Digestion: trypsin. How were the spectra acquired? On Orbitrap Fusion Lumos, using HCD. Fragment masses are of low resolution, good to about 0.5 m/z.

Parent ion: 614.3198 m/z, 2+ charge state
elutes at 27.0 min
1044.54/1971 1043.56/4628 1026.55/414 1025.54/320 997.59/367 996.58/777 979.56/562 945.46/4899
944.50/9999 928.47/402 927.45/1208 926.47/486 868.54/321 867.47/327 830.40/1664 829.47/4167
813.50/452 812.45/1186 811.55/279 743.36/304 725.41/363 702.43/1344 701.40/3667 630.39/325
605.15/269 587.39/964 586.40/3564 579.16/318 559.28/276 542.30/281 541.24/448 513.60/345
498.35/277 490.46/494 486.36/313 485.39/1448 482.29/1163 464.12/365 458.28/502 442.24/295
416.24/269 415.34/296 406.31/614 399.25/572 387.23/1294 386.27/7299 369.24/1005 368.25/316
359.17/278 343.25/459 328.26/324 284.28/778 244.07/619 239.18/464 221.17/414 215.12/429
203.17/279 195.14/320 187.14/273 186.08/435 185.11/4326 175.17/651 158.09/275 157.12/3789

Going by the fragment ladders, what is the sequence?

For the precursor at m/z 614.3198 in charge state 2+, the neutral mass is 1226.625 Da.

Starting from water plus a proton (19.018), the y series reads from the C-terminus:
y1 175.17: +156.15 = R
y3 386.27: +211.10 = a mass that would fit N + P
y4 485.39: +99.12 = V
y5 586.40: +101.01 = T
y6 701.40: +115.00 = D
y7 829.47: +128.07 = K/Q
y8 944.50: +115.03 = D
y9 1043.56: +99.06 = V
The whole peptide (MH+) lies 184.07 above the last y ion, matching a mass that would fit A + L/I, or P + S

b ladder from the N-terminus, baseline proton = 1.007:
b2 185.11: +184.10 = a mass that would fit A + L/I, or P + S
b3 284.28: +99.17 = V
b4 399.25: +114.97 = D
b 743.36: +344.11 = a gap, not read here

Together the steps give [184.10]VD(K/Q)DTV[211.10]R, with each open stretch written as its mass.

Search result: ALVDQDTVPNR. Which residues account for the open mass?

Gap 184.10 -> AL (184.121)
Gap 211.10 -> PN (211.096)
Total: 1226.626 Da calculated, 1226.625 Da from the precursor.

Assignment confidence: 0.99
Peak labels: 944.50 = y8 | 386.27 = y3 | 945.46 = y8 13C | 1043.56 = y9 | 185.11 = b2 | 829.47 = y7 | 157.12 = a2 or y1-H2O | 701.40 = y6 | 586.40 = y5 | 1044.54 = y9 13C | 830.40 = y7 13C | 485.39 = y4 | 702.43 = y6 13C | 387.23 = y3 13C | 927.45 = y8-NH3 | 812.45 = y7-NH3 | 369.24 = y3-NH3 | 587.39 = y5 13C | 284.28 = b3 | 175.17 = y1 | 399.25 = b4 | 926.47 = y8-H2O | 813.50 = y7-NH3 13C | 1026.55 = y9-NH3 | 928.47 = y8-NH3 13C | 725.41 = b7-H2O | 368.25 = y3-H2O | 486.36 = y4 13C | 743.36 = b7 | 415.34 = y7++ | 811.55 = y7-H2O